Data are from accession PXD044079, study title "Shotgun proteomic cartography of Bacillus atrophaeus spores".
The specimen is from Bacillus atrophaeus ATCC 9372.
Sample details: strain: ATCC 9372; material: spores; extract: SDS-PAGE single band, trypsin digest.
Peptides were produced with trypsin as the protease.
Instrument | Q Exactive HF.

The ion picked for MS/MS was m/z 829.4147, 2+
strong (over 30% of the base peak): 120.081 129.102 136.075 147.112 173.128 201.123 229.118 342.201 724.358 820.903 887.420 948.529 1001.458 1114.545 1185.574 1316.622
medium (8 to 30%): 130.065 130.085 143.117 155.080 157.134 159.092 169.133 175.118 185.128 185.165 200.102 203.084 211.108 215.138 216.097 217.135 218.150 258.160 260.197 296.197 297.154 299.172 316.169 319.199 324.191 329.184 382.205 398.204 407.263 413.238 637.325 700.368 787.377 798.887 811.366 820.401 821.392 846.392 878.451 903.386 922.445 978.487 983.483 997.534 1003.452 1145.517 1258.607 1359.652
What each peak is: [(147.112, "y1 +K"), (218.150, "y2 +A"), (319.199, "y3 +T"), (637.325, "y6 +GFN"), (724.358, "y7 +S"), (887.420, "y8 +Y"), (1001.458, "y9 +N"), (1114.545, "y10 +L"), (1185.574, "y11 +A"), (1316.622, "y12 +M"), (229.118, "b2 +EV"), (342.201, "b3 +L"), (129.102, "y1-18"), (130.085, "y1-17"), (211.108, "b2-18"), (324.191, "b3-18"), (201.123, "a2"), (820.401, "prec-18^2+"), (820.903, "prec-17^2+"), (157.134, "int(AL-28)"), (185.128, "int(AL)"), (203.084, "int(MA)"), (216.097, "int(NT)"), (299.172, "int(ALN)"), (316.169, "int(LMA)"), (120.081, "Imm-F"), (136.075, "Imm-Y")]
Rank 1: EVLMALNYSGFNTAK
Certainty: 99%
Alternatives: none found
Modified residues: none
Error: -2.0 ppm
Explained intensity: 59%
Protein: TasA (BATR1942_10625, A0ABN3ZAA7)
Residues: 82-96
Neutral mass: 1656.815 Da
Order taken from the database: E1-V2, G10-N12